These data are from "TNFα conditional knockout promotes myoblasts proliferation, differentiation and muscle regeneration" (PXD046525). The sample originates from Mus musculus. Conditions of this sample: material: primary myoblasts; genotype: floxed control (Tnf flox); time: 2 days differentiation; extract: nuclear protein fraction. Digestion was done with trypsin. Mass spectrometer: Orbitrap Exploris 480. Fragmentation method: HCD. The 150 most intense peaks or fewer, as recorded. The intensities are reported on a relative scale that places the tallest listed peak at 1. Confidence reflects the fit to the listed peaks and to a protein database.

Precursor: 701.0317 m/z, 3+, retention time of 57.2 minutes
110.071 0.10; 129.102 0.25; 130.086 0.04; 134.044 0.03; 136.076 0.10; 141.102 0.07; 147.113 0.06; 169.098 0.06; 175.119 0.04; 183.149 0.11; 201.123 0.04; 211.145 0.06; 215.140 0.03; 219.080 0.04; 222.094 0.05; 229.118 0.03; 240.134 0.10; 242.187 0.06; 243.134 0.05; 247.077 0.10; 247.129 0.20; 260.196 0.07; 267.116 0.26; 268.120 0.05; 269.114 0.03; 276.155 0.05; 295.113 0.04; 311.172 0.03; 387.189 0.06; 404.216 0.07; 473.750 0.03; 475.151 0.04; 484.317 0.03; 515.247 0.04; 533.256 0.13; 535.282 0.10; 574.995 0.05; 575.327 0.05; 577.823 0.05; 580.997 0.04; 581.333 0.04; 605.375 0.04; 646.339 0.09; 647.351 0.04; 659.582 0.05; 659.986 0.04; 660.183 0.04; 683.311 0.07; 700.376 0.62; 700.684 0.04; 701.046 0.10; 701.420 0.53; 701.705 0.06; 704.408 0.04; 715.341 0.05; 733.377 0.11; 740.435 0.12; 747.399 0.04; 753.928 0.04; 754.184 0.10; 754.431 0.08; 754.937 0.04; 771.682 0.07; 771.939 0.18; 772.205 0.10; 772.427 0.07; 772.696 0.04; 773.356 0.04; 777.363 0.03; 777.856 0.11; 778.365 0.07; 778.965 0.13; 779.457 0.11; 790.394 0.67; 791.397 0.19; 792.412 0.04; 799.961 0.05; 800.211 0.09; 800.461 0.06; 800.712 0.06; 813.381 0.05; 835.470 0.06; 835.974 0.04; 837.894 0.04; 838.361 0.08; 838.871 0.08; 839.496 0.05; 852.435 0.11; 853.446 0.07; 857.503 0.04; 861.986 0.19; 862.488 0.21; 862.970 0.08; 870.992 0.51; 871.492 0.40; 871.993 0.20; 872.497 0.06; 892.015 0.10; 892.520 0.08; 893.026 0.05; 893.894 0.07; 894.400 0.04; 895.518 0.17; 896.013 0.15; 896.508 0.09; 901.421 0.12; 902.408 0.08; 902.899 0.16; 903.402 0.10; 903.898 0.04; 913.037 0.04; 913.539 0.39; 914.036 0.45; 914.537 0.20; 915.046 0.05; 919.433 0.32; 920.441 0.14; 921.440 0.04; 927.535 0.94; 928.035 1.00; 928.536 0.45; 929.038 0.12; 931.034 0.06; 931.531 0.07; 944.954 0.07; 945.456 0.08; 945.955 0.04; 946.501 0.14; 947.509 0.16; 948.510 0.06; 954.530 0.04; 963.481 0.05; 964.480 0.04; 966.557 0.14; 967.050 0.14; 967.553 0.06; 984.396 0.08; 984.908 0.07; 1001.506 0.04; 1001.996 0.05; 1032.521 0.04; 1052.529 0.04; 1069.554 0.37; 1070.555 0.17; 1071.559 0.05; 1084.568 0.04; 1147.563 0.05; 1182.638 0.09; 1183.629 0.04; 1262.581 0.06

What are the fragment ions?
147.113 is y1+ +K, 276.155 is y2+ +E, 404.216 is y3+ +Q, 533.256 is y4+ +E, 646.339 is y5+ +L, 733.377 is y6+ +S, 790.394 is y7+ +G, 919.433 is y8+ +E, 1032.521 is y9+ +L, 1147.563 is y10+ +D, 1262.581 is y11+ +D, 242.187 is b2+ +IK, 484.317 is b4+ +LE, 740.435 is b6+ +QQ, 839.496 is b7+ +V, 954.530 is b8+ +D, 1069.554 is b9+ +D, 535.282 is b9++, 1182.638 is b10+ +L, 129.102 is y1-H2O+, 130.086 is y1-NH3+, 387.189 is y3-NH3+, 515.247 is y4-H2O+, 773.356 is y7-NH3+, 901.421 is y8-H2O+, 902.408 is y8-NH3+, 1052.529 is b9-NH3+, 791.397 is y7+ 13C, 920.441 is y8+ 13C, 921.440 is y8+ 13C2, 1070.555 is b9+ 13C, 1071.559 is b9+ 13C2

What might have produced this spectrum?
IKLEQQVDDLEGSLEQEK [99%]

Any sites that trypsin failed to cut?
1 in total, after K2.

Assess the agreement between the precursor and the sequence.
Against the calculated m/z of 701.0268, the error is +7.0 ppm.

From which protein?
Myosin-2 (Myh2, G3UW82), residues 1032 to 1049; the same sequence is also encoded elsewhere (other genes: 1).